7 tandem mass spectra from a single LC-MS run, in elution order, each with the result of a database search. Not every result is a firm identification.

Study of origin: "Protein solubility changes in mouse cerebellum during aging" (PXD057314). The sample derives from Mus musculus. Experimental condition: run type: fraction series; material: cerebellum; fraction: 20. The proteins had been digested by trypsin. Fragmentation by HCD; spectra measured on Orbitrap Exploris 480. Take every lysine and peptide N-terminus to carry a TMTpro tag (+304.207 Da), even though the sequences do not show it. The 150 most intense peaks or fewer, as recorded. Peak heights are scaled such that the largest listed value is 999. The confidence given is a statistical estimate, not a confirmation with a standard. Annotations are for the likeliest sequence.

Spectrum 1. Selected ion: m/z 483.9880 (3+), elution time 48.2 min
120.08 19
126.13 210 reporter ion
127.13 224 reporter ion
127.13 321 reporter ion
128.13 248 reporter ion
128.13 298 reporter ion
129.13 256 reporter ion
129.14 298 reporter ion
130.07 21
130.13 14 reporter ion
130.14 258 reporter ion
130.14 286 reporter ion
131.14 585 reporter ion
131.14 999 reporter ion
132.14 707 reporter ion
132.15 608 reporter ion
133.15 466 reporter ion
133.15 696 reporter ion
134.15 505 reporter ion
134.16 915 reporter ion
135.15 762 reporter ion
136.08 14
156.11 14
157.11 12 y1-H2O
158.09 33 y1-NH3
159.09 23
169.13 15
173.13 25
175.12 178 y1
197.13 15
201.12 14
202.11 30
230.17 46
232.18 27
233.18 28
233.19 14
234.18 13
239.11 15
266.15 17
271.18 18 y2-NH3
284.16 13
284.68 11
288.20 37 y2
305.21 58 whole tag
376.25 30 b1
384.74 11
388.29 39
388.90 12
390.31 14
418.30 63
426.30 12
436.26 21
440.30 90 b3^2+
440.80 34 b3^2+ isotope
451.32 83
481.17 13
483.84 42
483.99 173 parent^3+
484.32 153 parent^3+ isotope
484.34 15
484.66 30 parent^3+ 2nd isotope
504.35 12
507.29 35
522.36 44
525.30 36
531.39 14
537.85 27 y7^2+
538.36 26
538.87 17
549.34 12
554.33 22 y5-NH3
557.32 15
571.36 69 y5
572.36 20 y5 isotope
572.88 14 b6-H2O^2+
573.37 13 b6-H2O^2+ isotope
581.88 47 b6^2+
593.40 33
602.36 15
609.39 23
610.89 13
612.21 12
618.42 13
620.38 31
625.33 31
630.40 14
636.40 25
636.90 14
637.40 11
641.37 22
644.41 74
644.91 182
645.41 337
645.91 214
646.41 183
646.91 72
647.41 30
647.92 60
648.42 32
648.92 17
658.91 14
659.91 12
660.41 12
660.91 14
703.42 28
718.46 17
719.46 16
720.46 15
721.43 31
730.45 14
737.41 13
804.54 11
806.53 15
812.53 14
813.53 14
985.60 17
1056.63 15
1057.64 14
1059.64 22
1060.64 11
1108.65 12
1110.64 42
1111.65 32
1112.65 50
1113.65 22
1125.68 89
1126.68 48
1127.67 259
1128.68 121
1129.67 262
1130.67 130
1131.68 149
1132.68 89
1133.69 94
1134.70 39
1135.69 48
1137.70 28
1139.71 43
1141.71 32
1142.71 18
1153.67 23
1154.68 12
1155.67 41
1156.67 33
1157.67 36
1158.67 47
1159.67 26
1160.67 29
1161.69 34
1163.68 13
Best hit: AAKPVSLR
Assignment confidence: 0.45

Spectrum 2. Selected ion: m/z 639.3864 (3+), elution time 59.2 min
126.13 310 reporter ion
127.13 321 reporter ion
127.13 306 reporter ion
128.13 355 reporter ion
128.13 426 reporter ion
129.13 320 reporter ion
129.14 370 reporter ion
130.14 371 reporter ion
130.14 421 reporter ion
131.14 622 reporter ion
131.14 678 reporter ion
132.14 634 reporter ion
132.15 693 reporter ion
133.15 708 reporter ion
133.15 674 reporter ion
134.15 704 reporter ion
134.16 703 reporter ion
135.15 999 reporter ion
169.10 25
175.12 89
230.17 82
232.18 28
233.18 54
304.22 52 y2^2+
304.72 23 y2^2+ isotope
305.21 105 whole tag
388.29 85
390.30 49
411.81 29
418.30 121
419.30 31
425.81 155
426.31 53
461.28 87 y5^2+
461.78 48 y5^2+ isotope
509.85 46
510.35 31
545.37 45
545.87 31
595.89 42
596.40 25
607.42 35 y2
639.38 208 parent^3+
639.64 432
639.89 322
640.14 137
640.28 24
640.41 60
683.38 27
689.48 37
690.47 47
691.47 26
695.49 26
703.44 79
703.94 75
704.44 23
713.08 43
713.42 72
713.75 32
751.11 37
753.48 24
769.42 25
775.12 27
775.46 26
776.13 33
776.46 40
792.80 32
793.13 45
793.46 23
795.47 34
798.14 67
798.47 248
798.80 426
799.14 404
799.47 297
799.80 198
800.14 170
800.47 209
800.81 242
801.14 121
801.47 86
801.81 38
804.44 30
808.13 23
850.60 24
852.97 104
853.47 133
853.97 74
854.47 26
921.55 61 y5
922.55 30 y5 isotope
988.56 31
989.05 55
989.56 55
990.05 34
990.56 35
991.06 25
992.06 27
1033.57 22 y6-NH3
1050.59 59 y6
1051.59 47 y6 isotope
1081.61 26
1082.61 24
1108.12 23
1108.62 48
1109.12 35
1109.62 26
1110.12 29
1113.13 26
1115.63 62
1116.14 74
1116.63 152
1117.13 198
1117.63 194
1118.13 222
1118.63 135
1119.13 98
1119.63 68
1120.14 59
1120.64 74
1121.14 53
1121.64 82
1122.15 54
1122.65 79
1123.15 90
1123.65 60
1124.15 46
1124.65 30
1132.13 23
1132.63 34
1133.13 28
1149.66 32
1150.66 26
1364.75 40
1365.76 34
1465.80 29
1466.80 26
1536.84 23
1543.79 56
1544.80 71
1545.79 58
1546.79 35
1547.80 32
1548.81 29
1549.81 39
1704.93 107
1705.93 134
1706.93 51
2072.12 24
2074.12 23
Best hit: EKEDAQRK
Assignment confidence: 0.40

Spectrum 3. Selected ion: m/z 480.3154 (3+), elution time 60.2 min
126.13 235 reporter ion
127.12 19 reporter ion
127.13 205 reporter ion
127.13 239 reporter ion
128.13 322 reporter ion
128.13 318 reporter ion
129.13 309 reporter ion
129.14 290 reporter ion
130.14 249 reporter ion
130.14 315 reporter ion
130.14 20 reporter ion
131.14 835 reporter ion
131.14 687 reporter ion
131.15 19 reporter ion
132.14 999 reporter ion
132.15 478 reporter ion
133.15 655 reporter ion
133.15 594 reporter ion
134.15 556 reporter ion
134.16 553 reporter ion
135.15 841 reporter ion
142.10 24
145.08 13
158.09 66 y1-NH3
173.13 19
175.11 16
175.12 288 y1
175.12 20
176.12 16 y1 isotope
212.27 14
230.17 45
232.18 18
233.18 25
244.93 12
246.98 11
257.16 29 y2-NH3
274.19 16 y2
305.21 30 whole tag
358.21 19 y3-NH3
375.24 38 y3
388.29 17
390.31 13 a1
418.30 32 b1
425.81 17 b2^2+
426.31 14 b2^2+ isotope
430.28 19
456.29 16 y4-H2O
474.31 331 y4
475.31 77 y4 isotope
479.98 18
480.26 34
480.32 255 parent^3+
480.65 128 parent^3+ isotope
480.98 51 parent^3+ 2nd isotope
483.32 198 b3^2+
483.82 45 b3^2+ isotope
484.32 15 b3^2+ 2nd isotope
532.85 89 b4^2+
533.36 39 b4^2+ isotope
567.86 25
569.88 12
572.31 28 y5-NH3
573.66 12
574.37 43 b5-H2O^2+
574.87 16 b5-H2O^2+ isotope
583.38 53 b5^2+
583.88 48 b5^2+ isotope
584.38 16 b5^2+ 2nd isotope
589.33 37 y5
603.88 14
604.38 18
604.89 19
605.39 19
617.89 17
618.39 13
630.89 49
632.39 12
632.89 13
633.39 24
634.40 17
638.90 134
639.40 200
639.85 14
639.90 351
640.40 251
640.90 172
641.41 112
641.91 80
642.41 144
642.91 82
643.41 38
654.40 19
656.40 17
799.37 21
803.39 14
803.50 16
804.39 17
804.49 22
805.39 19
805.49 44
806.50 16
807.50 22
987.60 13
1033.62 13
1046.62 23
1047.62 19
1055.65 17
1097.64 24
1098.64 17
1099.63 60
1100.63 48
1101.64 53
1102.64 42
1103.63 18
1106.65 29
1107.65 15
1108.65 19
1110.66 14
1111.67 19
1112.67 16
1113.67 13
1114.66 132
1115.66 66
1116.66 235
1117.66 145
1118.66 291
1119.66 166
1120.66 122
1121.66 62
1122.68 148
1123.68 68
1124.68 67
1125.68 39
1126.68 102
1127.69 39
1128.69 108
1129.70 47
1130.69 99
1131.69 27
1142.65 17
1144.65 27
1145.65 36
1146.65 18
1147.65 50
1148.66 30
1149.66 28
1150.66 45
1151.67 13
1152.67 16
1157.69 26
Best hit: LKDVTVR
Assignment confidence: 0.95

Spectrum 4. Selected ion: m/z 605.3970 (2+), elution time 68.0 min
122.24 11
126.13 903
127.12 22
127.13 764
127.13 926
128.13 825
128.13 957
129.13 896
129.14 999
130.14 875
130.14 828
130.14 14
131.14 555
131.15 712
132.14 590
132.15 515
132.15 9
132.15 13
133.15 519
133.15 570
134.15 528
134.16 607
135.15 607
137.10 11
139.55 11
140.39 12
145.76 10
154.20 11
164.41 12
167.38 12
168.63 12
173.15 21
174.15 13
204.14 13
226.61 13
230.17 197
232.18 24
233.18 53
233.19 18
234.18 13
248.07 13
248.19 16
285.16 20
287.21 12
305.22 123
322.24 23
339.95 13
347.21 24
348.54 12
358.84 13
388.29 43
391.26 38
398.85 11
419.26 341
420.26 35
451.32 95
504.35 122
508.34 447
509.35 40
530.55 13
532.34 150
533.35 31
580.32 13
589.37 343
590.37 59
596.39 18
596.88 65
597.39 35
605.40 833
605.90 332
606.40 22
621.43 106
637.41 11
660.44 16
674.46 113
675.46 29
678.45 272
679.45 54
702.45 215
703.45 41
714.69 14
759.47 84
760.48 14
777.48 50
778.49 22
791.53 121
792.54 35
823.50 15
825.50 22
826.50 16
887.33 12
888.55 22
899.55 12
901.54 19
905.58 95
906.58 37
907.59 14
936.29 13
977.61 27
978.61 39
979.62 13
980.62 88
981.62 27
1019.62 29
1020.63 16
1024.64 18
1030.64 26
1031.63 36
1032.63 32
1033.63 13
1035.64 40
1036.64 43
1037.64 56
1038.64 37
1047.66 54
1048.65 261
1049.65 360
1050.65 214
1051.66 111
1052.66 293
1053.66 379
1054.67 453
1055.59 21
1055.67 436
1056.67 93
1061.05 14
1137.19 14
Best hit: unassigned

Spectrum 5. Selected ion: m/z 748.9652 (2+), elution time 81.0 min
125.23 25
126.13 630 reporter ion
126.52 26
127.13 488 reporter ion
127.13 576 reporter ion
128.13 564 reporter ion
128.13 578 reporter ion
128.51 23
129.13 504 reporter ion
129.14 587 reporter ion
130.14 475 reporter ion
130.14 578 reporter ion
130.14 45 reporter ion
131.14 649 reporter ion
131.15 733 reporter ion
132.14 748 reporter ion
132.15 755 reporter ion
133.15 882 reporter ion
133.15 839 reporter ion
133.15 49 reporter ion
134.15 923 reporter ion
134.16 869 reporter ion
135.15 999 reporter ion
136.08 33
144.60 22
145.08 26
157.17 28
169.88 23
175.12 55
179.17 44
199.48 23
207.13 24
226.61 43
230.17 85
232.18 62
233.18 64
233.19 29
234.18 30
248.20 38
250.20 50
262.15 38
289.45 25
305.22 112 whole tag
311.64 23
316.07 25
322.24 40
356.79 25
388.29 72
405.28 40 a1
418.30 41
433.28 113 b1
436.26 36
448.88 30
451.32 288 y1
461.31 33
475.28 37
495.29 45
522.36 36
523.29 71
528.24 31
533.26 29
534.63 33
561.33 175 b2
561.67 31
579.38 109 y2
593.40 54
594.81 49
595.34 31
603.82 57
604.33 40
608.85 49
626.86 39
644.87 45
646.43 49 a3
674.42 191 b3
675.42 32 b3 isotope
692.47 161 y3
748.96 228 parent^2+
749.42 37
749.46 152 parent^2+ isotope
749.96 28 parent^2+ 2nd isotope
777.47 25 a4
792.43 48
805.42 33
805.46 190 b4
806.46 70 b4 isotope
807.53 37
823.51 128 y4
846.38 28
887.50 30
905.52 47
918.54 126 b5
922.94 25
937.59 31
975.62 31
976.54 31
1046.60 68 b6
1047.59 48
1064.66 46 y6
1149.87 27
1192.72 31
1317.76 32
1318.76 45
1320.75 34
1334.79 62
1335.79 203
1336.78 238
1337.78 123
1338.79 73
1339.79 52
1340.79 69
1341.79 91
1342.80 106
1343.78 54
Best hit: QQLMLQK
Assignment confidence: 0.90

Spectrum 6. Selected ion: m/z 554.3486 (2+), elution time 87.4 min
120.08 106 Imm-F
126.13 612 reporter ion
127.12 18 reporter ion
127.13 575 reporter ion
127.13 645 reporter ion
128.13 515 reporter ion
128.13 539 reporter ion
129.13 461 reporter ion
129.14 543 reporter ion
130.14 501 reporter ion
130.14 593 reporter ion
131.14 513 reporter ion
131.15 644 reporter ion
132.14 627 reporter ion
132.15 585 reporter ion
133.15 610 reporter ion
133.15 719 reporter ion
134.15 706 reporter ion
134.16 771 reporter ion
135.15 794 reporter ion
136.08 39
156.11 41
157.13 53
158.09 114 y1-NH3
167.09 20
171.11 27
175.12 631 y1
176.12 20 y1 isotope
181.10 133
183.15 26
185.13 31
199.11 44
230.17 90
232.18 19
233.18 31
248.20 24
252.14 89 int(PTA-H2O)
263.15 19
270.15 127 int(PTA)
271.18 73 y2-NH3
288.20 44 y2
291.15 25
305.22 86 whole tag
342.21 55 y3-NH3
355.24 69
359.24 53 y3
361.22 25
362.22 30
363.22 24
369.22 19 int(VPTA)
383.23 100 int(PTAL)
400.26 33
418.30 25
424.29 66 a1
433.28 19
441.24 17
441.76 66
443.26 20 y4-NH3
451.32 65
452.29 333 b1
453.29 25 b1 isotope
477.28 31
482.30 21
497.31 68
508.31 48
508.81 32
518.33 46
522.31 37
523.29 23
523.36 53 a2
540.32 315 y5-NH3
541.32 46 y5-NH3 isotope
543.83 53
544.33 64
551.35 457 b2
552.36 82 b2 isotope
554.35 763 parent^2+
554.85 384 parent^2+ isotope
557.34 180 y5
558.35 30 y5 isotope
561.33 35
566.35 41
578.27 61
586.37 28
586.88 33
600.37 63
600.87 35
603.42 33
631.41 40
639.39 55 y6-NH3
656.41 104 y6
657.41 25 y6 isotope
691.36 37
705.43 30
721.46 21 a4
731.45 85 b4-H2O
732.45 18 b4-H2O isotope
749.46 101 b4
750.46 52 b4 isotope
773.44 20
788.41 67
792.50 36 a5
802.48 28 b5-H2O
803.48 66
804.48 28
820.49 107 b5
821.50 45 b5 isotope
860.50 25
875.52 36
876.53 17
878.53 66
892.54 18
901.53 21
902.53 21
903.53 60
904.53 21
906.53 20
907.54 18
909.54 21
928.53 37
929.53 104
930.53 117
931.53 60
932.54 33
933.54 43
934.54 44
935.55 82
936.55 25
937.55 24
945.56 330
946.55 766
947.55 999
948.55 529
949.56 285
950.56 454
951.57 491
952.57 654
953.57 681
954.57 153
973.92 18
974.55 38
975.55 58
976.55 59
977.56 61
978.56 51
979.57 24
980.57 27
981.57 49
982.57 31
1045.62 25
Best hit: FVPTALR
Assignment confidence: 0.55

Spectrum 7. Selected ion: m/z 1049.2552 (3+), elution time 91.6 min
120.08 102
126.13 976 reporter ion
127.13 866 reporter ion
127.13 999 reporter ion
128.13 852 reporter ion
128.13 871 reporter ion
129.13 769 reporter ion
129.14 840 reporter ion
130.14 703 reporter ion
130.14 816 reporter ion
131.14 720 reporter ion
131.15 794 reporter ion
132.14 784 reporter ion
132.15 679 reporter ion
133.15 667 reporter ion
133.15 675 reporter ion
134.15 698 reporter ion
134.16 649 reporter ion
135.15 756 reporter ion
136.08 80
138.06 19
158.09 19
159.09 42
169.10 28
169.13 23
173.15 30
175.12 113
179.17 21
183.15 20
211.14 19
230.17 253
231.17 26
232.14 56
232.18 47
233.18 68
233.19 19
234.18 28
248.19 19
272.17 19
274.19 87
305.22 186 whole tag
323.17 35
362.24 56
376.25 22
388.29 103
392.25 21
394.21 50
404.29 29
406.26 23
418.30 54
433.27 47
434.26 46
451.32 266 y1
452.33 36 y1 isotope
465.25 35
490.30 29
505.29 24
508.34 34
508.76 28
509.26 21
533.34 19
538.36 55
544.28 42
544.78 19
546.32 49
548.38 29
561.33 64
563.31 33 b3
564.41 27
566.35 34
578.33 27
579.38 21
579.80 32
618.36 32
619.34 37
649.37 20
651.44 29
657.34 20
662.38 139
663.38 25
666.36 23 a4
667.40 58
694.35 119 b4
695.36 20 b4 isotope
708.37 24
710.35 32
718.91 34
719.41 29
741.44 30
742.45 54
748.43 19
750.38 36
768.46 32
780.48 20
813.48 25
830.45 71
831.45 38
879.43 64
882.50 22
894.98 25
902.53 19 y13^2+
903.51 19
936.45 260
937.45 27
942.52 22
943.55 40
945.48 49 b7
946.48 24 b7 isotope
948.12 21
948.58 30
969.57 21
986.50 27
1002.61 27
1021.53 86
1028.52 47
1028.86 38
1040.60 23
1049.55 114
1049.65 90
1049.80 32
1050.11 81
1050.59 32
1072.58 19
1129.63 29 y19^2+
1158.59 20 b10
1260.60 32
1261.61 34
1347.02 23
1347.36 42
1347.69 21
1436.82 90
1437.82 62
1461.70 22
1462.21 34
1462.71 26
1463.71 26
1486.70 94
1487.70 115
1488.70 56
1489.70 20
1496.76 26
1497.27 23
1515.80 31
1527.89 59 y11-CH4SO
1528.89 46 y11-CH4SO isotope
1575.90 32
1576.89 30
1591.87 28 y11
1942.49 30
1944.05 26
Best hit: NSGMPPGAAAIAVLPVTLDTPM(+15.99)NRK
Assignment confidence: 0.80